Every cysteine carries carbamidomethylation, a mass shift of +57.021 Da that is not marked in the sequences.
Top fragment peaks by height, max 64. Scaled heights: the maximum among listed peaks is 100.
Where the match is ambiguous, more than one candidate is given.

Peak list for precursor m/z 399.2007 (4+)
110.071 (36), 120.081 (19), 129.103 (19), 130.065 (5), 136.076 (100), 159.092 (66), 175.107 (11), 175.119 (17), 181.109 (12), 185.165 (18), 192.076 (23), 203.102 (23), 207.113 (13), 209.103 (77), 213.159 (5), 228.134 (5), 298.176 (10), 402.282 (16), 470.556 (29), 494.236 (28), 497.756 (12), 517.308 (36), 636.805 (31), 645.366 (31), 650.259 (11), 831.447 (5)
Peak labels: {"110.071": "H immonium", "136.076": "Y immonium", "159.092": "W immonium", "175.119": "y(1)", "181.109": "internal AH-CO", "209.103": "internal AH", "402.282": "y(3)", "470.556": "y(10)+++", "494.236": "y(11)+++", "497.756": "y(7)++", "517.308": "y(4)", "636.805": "y(9)++", "645.366": "y(5)", "831.447": "y(6)"}
Best match: IAHYDYWQDKVR
Reliability: very high, 99%
Could also be: none found
Modifications: none; Elemental formula: C74H104N20O20; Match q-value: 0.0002; Measured neutral mass: 1592.774 Da

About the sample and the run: Sample origin: Pseudomonas putida KT2440. Recorded for this sample: strain: PaW85 (KT2440 isogenic); material: whole cells; genotype: wild type; medium: M9 glucose + casamino acids; time: mid-log phase. The sample was digested using trypsin. The experiment used LTQ Orbitrap XL as its mass spectrometer.